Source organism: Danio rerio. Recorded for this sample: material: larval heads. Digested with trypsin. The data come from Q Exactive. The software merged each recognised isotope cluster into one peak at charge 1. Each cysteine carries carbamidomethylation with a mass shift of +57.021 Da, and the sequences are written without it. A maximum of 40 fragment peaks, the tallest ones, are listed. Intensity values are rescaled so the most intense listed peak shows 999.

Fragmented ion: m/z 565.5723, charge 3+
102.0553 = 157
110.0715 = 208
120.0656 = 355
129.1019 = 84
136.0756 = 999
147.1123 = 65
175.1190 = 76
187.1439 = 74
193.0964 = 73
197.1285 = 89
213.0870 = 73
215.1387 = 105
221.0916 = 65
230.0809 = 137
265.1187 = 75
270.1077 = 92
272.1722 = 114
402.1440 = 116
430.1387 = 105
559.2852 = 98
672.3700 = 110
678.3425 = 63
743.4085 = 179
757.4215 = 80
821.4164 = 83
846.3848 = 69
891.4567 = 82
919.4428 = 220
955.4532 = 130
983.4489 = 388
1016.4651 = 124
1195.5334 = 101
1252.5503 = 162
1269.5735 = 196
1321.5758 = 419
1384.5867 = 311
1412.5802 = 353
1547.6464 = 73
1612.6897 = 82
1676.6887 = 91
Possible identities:
#1 IRDM[Oxidation]QWHPDGCYT (favoured, 65%)
#2 IRDMQW[Oxidation]HPDGCYT (outside chance, 30%)
The site of the modification is ambiguous.
Measured neutral mass: 1693.695 Da
Interpreted peaks (top candidate): y_1 (120.0656) | b_6 (846.3848) | b_7 (983.4489) | b_9 (1195.5334) | b_10 (1252.5503) | b_11 (1412.5802) | y_1-H2O (102.0553) | y_2-H2O (265.1187) | a_7 (955.4532) | a_11 (1384.5867) | internal PD (213.0870) | internal PDG (270.1077) | internal PDGC (430.1387) | immonium H (110.0715) | immonium Y (136.0756)